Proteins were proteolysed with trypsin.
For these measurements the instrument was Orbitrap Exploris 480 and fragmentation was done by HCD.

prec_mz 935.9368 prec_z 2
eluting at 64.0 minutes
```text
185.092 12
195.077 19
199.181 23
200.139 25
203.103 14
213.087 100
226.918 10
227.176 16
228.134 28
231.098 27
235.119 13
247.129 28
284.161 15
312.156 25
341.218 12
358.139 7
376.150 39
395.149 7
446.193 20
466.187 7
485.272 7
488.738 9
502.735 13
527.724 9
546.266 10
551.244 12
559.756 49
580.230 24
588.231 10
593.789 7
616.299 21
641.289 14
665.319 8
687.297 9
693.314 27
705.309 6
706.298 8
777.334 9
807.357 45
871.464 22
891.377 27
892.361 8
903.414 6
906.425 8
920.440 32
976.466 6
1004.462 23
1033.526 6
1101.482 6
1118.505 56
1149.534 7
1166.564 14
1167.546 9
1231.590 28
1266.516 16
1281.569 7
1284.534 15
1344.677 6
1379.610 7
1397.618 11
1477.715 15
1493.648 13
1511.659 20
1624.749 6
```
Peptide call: ETYPDVPHC(+57.02)ANINILD
Conf.: weak
Other possibilities: ETYPDVPHC(+57.02)ANINLLD (weak)
Mass alone cannot separate the I and L versions.
Precursor neutral mass: 1869.859 Da
Interpreted peaks (top candidate):
* 203.103 = a2
* 213.087 = b2-H2O
* 231.098 = b2
* 247.129 = y2
* 312.156 = int PDV
* 341.218 = int INI
* 376.150 = b3-H2O
* 395.149 = int PHC(+57.02)
* 466.187 = int PHC(+57.02)A
* 546.266 = int PDVPH
* 580.230 = int PHC(+57.02)AN
* 588.231 = b5-H2O
* 687.297 = b6-H2O
* 693.314 = int PHC(+57.02)ANI
* 705.309 = b6
* 706.298 = int PDVPHC(+57.02)
* 1149.534 = y10-NH3
* 1166.564 = y10
* 1266.516 = b11-H2O
* 1284.534 = b11
* 1379.610 = b12-H2O
* 1397.618 = b12
* 1477.715 = y13
* 1493.648 = b13-H2O
* 1511.659 = b13
* 1624.749 = b14